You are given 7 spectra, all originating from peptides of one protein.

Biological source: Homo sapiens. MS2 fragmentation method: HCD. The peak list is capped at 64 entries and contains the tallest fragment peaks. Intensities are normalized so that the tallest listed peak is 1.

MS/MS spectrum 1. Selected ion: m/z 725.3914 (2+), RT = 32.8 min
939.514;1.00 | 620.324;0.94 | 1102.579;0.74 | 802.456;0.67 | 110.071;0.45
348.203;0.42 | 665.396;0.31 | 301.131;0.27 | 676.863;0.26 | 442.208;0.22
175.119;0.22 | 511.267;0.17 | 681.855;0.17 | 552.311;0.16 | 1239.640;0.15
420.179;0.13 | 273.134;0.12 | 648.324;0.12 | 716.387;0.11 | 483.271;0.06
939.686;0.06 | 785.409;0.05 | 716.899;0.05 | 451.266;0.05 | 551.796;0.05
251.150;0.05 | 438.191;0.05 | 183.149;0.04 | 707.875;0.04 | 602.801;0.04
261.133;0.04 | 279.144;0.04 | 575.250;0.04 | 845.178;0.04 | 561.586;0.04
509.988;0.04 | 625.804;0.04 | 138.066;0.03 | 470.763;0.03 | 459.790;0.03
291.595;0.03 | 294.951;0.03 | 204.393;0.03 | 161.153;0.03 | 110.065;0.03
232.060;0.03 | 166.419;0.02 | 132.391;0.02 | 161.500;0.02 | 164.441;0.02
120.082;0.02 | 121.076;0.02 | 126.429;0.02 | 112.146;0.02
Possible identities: {"PLHYHHLTYIR": 0.99}
Fragment matches: 175.119 = y1; 451.266 = y3; 552.311 = y4; 665.396 = y5; 802.456 = y6; 939.514 = y7; 1102.579 = y8; 551.796 = y8(2+); 1239.640 = y9; 620.324 = y9(2+); 676.863 = y10(2+); 348.203 = b3; 511.267 = b4; 648.324 = b5; 183.149 = a2; 483.271 = a4; 716.387 = precursor-18(2+); 251.150 = LH internal; 273.134 = HY-28 internal; 301.131 = HY internal; 438.191 = HYH internal; 575.250 = HYHH internal; 110.071 = imm(H)

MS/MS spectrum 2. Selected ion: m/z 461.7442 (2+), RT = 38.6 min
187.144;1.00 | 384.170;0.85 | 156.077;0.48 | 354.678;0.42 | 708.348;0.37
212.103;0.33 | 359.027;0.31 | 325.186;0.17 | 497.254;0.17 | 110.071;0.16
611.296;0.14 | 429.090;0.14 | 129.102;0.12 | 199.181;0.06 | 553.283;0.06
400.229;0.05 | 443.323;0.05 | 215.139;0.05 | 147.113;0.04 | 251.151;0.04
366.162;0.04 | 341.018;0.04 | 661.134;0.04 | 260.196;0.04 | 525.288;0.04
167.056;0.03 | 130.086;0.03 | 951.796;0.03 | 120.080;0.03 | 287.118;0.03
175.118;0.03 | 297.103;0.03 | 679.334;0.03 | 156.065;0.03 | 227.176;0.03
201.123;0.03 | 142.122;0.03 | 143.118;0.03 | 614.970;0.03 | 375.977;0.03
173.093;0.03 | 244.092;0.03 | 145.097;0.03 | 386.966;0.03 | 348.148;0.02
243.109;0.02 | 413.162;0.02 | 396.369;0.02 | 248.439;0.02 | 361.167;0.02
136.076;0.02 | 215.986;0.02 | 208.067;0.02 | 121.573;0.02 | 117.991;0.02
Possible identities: {"TIPNIPMH": 0.99}
Fragment matches: 156.077 = y1; 287.118 = y2; 384.170 = y3; 497.254 = y4; 611.296 = y5; 708.348 = y6; 354.678 = y6(2+); 215.139 = b2; 366.162 = y3-18; 187.144 = a2; 212.103 = PN internal; 325.186 = IPN internal; 553.283 = PNIPM internal; 110.071 = imm(H)

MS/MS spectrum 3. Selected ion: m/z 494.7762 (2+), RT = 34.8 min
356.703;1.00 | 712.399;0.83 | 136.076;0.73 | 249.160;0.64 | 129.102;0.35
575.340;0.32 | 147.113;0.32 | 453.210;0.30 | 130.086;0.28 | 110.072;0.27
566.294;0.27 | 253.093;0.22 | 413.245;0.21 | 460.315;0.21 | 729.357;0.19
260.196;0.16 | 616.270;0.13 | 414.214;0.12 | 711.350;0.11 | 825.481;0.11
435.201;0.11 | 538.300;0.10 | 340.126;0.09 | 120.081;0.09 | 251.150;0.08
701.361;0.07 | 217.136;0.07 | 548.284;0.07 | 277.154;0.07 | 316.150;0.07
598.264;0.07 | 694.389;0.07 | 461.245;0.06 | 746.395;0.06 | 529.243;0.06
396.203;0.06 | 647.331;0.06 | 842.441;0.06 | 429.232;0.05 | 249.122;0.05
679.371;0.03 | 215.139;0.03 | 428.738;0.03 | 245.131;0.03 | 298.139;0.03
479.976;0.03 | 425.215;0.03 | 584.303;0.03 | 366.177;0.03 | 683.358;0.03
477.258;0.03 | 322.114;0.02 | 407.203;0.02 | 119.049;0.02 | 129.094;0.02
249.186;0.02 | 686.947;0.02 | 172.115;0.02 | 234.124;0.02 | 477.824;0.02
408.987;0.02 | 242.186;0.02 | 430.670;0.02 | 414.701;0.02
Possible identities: {"YLHDSLLK": 0.99}
Fragment matches: 147.113 = y1; 260.196 = y2; 460.315 = y4; 575.340 = y5; 712.399 = y6; 356.703 = y6(2+); 825.481 = y7; 413.245 = y7(2+); 277.154 = b2; 414.214 = b3; 529.243 = b4; 616.270 = b5; 729.357 = b6; 842.441 = b7; 129.102 = y1-18; 130.086 = y1-17; 242.186 = y2-18; 694.389 = y6-18; 396.203 = b3-18; 598.264 = b5-18; 711.350 = b6-18; 249.160 = a2; 701.361 = a6; 251.150 = LH internal; 253.093 = HD internal; 298.139 = DSL-18 internal; 316.150 = DSL internal; 322.114 = HDS-18 internal; 340.126 = HDS internal; 366.177 = LHD internal; 429.232 = DSLL internal; 453.210 = LHDS internal; 110.072 = imm(H); 136.076 = imm(Y)

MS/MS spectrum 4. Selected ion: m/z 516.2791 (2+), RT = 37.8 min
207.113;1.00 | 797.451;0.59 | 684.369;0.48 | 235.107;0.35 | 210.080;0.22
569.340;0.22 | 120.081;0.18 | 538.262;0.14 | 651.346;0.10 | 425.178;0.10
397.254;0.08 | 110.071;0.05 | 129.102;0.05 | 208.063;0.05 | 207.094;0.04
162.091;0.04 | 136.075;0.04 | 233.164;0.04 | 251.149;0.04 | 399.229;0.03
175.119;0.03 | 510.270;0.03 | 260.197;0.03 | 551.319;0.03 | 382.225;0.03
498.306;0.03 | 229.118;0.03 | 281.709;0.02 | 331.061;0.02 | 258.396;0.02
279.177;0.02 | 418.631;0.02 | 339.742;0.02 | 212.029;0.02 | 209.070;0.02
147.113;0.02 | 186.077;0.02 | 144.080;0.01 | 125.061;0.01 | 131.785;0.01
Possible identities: {"SFIN(+0.98)ATHLK": 0.99}
Fragment matches: 147.113 = y1; 260.197 = y2; 397.254 = y3; 498.306 = y4; 569.340 = y5; 684.369 = y6; 797.451 = y7; 399.229 = y7(2+); 235.107 = b2; 129.102 = y1-18; 207.113 = a2; 229.118 = IN(+0.98) internal; 251.149 = HL internal; 425.178 = N(+0.98)ATH internal; 110.071 = imm(H); 120.081 = imm(F)

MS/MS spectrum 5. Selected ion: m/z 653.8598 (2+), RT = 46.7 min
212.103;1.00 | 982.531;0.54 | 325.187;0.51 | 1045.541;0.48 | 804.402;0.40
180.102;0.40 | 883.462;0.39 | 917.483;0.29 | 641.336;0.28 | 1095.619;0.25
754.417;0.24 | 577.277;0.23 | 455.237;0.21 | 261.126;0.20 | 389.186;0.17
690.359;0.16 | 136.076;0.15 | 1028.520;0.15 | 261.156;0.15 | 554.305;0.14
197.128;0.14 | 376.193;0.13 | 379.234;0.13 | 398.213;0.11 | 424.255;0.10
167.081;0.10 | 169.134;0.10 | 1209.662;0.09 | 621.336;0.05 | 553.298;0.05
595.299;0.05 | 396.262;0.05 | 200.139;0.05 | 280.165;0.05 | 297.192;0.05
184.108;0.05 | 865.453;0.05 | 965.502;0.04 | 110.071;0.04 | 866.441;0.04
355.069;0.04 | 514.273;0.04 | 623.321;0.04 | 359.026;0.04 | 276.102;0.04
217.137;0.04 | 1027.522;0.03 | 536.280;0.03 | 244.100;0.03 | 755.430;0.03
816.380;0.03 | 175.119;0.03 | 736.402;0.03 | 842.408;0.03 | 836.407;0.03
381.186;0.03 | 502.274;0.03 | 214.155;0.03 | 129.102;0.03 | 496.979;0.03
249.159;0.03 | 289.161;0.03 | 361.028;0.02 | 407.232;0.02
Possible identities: {"PNIVELSVGHNK": 0.99}
Fragment matches: 261.156 = y2; 398.213 = y3; 455.237 = y4; 554.305 = y5; 641.336 = y6; 754.417 = y7; 883.462 = y8; 982.531 = y9; 1095.619 = y10; 1209.662 = y11; 212.103 = b2; 325.187 = b3; 424.255 = b4; 553.298 = b5; 129.102 = y1-18; 381.186 = y3-17; 623.321 = y6-18; 865.453 = y8-18; 866.441 = y8-17; 965.502 = y9-17; 407.232 = b4-17; 184.108 = a2; 297.192 = a3; 396.262 = a4; 110.071 = imm(H)

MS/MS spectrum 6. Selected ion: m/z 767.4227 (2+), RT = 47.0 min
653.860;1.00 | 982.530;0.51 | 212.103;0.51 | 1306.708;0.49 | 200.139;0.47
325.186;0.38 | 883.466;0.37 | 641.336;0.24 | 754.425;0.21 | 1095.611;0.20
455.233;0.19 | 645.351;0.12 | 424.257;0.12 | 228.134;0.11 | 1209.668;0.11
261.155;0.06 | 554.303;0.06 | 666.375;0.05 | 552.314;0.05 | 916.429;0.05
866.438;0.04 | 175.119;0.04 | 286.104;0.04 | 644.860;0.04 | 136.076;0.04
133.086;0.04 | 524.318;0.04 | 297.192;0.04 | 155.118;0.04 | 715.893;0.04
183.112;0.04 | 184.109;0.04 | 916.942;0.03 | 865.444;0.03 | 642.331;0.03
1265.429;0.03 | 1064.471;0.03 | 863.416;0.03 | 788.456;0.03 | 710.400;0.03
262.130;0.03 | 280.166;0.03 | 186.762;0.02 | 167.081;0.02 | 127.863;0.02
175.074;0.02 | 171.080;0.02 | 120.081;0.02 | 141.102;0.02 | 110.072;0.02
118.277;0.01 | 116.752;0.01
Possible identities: {"NLPNIVELSVGHNK": 0.99}
Fragment matches: 261.155 = y2; 455.233 = y4; 554.303 = y5; 641.336 = y6; 754.425 = y7; 883.466 = y8; 982.530 = y9; 1095.611 = y10; 1306.708 = y12; 653.860 = y12(2+); 710.400 = y13(2+); 228.134 = b2; 325.186 = b3; 552.314 = b5; 865.444 = y8-18; 866.438 = y8-17; 645.351 = y12-17(2+); 200.139 = a2; 297.192 = a3; 524.318 = a5; 184.109 = PN-28 internal; 212.103 = PN internal; 424.257 = PNIV internal; 110.072 = imm(H)

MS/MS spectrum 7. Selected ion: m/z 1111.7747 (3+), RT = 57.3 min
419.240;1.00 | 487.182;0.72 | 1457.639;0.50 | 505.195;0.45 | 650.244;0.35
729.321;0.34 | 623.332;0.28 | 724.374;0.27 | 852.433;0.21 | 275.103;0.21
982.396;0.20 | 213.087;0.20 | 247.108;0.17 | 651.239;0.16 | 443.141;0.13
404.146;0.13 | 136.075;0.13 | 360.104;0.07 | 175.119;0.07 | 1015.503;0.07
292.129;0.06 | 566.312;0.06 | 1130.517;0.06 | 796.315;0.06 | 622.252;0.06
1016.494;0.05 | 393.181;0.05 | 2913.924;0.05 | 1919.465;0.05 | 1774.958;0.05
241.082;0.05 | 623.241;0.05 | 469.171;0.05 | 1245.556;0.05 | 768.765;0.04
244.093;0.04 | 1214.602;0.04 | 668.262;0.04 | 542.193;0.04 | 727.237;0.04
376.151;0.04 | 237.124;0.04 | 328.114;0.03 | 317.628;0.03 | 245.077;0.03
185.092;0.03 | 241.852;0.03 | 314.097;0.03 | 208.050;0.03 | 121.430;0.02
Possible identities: {"(-17.03)-QYETYQWDEDYDQEPDDDYQTGFPFR": 0.99}
Fragment matches: 175.119 = y1; 419.240 = y3; 566.312 = y4; 623.332 = y5; 724.374 = y6; 852.433 = y7; 1015.503 = y8; 1130.517 = y9; 1245.556 = y10; 1457.639 = y12; 729.321 = y12(2+); 275.103 = b2; 404.146 = b3; 505.195 = b4; 668.262 = b5; 796.315 = b6; 982.396 = b7; 487.182 = b4-18; 650.244 = b5-18; 651.239 = b5-17; 247.108 = a2; 376.151 = a3; 185.092 = PD-28 internal; 213.087 = PD internal; 244.093 = DQ internal; 245.077 = DE internal; 292.129 = YQ internal; 328.114 = PDD internal; 360.104 = DED internal; 443.141 = PDDD internal; 136.075 = imm(Y)

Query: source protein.
Osteomodulin (OMD, Q99983).

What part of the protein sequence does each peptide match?
QYETYQWDEDYDQEPDDDYQTGFPFR (21-46), TIPNIPMH (85-92), SFINATHLK (110-118), YLHDSLLK (197-204), NLPNIVELSVGHNK (278-291), PNIVELSVGHNK (280-291), PLHYHHLTYIR (326-336).

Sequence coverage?
76 out of 421 residues (18%).